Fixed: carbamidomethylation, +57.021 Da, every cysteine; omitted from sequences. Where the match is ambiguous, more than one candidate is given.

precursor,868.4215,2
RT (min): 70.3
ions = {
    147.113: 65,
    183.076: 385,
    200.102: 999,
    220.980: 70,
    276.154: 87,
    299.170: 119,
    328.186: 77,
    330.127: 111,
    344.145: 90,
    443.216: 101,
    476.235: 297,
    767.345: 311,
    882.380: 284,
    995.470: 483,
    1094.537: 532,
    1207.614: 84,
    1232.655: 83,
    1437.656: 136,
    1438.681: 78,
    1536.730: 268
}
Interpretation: AQVDDIVIDYQAEEK - 0.99
Mods: none | Molecular formula: C75H118N18O29 | Monoisotopic mass: 1734.8312 Da | Intensity explained: 93% | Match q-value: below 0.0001 | Neutral mass: 1734.828 Da
Assigned peaks: b2 = 200.102, y9 = 1094.537, y8 = 995.470, b2-NH3 = 183.076, y6 = 767.345, y4 = 476.235, y7 = 882.380, y13 = 1536.730, y12 = 1437.656, b3 = 299.170, VDD internal = 330.127, DDI internal = 344.145, y2 = 276.154, y10 = 1207.614, DIV internal = 328.186, y1 = 147.113

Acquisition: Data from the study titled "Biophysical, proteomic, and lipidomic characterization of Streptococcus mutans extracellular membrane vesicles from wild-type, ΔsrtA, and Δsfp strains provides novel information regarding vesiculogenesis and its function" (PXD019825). Source organism: Streptococcus mutans serotype C. Sample conditions: material: cytoplasmic membrane; medium: Terleckyj defined medium; genotype: sfp deletion. For digestion, trypsin was used. Instrument: Q Exactive HF.